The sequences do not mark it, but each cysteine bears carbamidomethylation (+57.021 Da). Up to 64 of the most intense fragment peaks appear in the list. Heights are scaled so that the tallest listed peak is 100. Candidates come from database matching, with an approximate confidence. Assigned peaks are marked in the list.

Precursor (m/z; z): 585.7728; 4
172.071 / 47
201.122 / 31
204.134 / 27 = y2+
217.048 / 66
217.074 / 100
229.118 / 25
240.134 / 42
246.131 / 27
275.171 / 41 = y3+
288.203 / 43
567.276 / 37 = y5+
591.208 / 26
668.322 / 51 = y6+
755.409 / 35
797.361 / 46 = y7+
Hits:
* HKM(+15.99)TPILCCGESLETYEAGK (confidence 0.90)
Modifications: oxidation on M3
Chemical formula: C98H158N26O34S3
Monoisotopic mass: 2339.0596 Da
Mass error: +1.1 ppm
Bonds covered: 5 of 19
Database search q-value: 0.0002
Protein: Triosephosphate isomerase (tpiA, P72484)
Location: 120-139
Protein's organism: Streptococcus mutans
Neutral mass: 2339.062 Da

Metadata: Material from Streptococcus mutans serotype C was analysed. Experimental condition: material: cytoplasmic membrane; medium: Terleckyj defined medium; genotype: srtA deletion. The proteins underwent trypsin digestion. The experiment used Q Exactive HF as its mass spectrometer.